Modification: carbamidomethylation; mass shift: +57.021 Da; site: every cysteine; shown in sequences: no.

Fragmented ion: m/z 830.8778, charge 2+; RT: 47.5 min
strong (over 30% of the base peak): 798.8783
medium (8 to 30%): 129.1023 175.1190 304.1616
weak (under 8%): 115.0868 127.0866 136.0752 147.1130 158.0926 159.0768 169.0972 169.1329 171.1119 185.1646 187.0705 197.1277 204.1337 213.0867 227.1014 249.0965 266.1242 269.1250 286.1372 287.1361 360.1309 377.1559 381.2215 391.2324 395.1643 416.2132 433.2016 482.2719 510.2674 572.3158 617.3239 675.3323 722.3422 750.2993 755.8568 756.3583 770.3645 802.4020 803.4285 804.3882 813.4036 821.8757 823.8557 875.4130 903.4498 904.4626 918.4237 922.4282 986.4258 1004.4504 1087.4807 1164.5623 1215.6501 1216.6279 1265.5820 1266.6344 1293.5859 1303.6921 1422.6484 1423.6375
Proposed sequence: [Gln->pyro-Glu]-QLREM[Oxidation]EAELEEER (0.99)
Modified residues: cyclisation to pyroglutamate on the N-terminus and oxidation on M5; Calculated monoisotopic mass: 1659.7410 Da; Backbone bonds with an ion: 8 of 12; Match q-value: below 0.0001; Source protein: Myosin motor domain-containing protein (DPMN_026642, A0A9D4RDQ0); Location: 1490-1502; Precursor neutral mass: 1659.741 Da; Residues whose order the peaks leave open: Q1-R3, A7-E8, L9-E10
Fragment matches: y1-NH3 at 158.09 | y1 at 175.12 | a2 at 197.13 | y2-NH3 at 287.14 | y2 at 304.16 | b3 at 381.22 | y3 at 433.20 | a4 at 482.27 | b4 at 510.27 | y5 at 675.33 | b6-CH4SO at 722.34 | prec-CH4SO++ at 798.88 | prec-H2O++ at 821.88 | y7 at 875.41 | b8-CH4SO at 922.43 | b8 at 986.43 | y8 at 1004.45 | b12-CH4SO at 1422.65

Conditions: Taxon: Dreissena polymorpha. Proteolytic enzyme: trypsin. The mass spectrometer used for acquisition was Q Exactive.